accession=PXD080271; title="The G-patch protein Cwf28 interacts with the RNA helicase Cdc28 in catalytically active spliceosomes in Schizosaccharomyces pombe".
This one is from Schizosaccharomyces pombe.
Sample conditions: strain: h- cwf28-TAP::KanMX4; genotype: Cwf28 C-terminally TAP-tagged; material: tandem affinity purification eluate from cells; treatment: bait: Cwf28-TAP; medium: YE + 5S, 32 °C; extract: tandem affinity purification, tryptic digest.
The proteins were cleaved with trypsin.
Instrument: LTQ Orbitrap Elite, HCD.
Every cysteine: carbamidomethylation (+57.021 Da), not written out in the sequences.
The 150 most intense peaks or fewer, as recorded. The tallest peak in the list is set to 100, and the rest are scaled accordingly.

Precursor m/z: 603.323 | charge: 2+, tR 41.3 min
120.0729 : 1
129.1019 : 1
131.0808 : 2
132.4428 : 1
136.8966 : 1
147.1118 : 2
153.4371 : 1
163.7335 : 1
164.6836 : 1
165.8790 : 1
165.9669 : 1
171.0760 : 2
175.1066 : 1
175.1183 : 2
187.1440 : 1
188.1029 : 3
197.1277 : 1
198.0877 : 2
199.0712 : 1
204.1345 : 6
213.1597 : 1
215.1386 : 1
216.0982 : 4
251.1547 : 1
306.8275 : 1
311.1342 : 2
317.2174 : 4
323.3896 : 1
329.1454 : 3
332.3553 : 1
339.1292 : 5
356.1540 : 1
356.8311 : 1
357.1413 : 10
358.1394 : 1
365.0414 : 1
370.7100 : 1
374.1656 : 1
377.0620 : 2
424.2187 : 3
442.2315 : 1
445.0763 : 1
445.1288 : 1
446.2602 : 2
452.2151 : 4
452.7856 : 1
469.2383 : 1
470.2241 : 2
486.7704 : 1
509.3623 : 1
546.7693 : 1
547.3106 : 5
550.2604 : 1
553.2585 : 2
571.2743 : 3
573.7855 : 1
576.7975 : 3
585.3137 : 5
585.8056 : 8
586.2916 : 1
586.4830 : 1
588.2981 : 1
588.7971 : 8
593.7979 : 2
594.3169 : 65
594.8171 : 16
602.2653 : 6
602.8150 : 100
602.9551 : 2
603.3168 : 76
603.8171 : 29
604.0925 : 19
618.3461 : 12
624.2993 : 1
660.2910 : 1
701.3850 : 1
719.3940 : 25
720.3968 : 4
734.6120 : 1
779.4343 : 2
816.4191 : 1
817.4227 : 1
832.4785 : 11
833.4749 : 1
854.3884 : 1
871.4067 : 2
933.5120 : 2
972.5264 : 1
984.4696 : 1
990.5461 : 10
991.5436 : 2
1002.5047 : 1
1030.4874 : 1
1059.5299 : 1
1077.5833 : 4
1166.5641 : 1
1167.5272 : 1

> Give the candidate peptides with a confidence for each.
QSGTLTATELGK - 99%

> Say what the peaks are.
147.11 = y1 | 204.13 = y2 | 317.22 = y3 | 446.26 = y4 | 547.31 = y5 | 618.35 = y6 | 719.39 = y7 | 832.48 = y8 | 933.51 = y9 | 990.55 = y10 | 1077.58 = y11 | 216.10 = b2 | 374.17 = b4 | 588.30 = b6 | 1002.50 = b10 | 1059.53 = b11 | 129.10 = y1-H2O | 701.39 = y7-H2O | 972.53 = y10-H2O | 486.77 = y10-H2O(2+) | 198.09 = b2-H2O | 199.07 = b2-NH3 | 356.15 = b4-H2O | 357.14 = b4-NH3 | 469.24 = b5-H2O | 470.22 = b5-NH3 | 571.27 = b6-NH3 | 871.41 = b9-H2O | 188.10 = a2 | 594.32 = precursor-H2O(2+) | 187.14 = internal TL-CO | 197.13 = internal TL-H2O | 215.14 = internal TL | 594.82 = precursor-H2O(2+) iso1 | 720.40 = y7 iso1 | 833.47 = y8 iso1 | 991.54 = y10 iso1

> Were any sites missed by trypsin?
It has none.

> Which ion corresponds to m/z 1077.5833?
For m/z 1077.5833, the assignment is y11: the last 11 residues (SGTLTATELGK), charge 1+.

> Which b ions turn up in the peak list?
b2, b4, b6, b10 and b11.

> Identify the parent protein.
Pre-mRNA-splicing factor brr2 (brr2, Q9UT24), residues 1013 to 1024.